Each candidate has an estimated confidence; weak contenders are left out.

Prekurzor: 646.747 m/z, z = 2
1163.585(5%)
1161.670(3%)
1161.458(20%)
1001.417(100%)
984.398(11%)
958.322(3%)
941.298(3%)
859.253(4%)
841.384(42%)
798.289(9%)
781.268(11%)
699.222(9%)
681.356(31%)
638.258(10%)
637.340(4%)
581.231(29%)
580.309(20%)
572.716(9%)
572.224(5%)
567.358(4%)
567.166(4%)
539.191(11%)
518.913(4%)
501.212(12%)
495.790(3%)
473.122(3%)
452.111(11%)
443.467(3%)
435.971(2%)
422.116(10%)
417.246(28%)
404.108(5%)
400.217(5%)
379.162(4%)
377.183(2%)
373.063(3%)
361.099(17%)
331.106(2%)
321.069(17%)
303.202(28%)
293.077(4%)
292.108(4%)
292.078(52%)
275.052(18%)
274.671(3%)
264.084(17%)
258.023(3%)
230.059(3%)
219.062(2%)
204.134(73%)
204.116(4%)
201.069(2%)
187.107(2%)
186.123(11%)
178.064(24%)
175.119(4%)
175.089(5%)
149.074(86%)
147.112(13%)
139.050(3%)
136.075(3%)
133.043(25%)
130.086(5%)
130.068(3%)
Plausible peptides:
* MC[Carbamidomethyl]C[Carbamidomethyl]C[Carbamidomethyl]TYNVGK | almost certain, 99%
Monoisotopic mass: 1291.4818 Da | Intensity explained: 69% | Bond coverage: 9 of 9 | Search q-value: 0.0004 | Protein: Fibrillin-2 (FBN2, P35556) | Order taken from the database: none
Marked peaks: 130.086 [y1-NH3] | 133.043 [imm C(cam)] | 136.075 [imm Y] | 147.112 [y1] | 186.123 [y2-H2O] | 187.107 [y2-NH3] | 204.134 [y2] | 264.084 [a2] | 292.078 [b2] | 303.202 [y3] | 321.069 [int C[Carbamidomethyl]C[Carbamidomethyl]] | 377.183 [int YNV] | 379.162 [int TYN] | 400.217 [y4-NH3] | 404.108 [int C[Carbamidomethyl]C[Carbamidomethyl]T-H2O] | 417.246 [y4] | 422.116 [int C[Carbamidomethyl]C[Carbamidomethyl]T] | 452.111 [b3] | 501.212 [y8 2+] | 539.191 [int C[Carbamidomethyl]TYN] | 572.224 [y9-H2O 2+] | 572.716 [y9-NH3 2+] | 580.309 [y5] | 581.231 [y9 2+] | 681.356 [y6] | 841.384 [y7] | 984.398 [y8-NH3] | 1001.417 [y8] | 1161.458 [y9]

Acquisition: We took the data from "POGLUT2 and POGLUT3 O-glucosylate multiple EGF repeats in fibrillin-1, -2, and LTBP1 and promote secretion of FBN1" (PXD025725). Sample organism: Homo sapiens. Experimental condition: strain: HEK293T; material: recombinant protein purified from conditioned medium; genotype: wild type; protein: FBN2 C-terminal fragment. Proteins were cut into peptides with trypsin. Recorded with HCD fragmentation (instrument: Q Exactive).